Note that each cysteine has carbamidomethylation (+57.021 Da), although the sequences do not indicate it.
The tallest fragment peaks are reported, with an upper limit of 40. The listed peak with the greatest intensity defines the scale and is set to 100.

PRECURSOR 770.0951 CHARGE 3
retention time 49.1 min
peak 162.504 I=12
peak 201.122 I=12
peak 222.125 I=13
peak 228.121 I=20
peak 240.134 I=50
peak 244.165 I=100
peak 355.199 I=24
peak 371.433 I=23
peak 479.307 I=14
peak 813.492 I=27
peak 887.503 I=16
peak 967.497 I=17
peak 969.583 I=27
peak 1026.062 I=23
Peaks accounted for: {"y2": 244.165, "y7": 813.492, "y9": 969.583, "y19²⁺": 1026.062, "b9": 967.497, "y3-H2O": 355.199, "b2-H2O": 240.134, "VT internal": 201.122}
Proposed peptides: {"EKGPIDEVVEDKGVTILIEPK": "strong"}
PTMs: none
Elemental formula: C103H174N24O35
Calculated monoisotopic mass: 2307.2573 Da
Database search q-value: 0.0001
From protein: HesB protein family (CCNA_01934, A0A0H3C942)
Taxon: Caulobacter vibrioides
Measured neutral mass: 2307.263 Da
Order not fixed by the main ion series: E1-K2, G3-V9, E10-K12, G13-V14, T15-E19, P20-K21

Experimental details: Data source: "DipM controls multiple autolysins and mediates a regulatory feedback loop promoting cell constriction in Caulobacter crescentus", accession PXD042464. Source species: Caulobacter vibrioides. Conditions of this sample: strain: NA1000 derivative; material: cells; extract: anti-FLAG co-immunoprecipitation after formaldehyde crosslinking. Proteins were subjected to digestion with trypsin. Acquisition: HCD on Q Exactive Plus.